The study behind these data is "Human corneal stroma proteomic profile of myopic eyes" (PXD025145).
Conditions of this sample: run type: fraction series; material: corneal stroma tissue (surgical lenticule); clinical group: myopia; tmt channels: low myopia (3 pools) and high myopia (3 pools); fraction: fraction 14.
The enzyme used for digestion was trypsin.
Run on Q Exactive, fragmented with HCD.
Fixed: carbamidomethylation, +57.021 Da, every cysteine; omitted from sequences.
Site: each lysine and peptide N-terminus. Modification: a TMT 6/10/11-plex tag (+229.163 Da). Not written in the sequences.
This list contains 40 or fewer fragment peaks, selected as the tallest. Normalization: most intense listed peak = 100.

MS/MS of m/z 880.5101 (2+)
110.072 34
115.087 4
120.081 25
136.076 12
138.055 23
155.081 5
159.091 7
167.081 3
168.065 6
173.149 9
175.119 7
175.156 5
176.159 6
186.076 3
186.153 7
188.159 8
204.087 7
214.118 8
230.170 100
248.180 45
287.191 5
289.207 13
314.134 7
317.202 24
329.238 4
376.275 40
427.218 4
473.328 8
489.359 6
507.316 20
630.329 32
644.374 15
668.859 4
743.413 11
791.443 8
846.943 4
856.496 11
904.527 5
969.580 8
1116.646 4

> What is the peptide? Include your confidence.
SPTDILLFHMK
Assignment confidence: confident, 99%

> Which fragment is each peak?
230.170 (intact tag) | 376.275 (y1) | 110.072 (H immonium) | 630.329 (b4) | 120.081 (F immonium) | 317.202 (b1) | 507.316 (y2) | 644.374 (y3) | 289.207 (a1) | 856.496 (b6) | 743.413 (b5) | 791.443 (y4) | 969.580 (b7) | 314.134 (internal PTD) | 904.527 (y5) | 1116.646 (b8) | 427.218 (internal PTDI)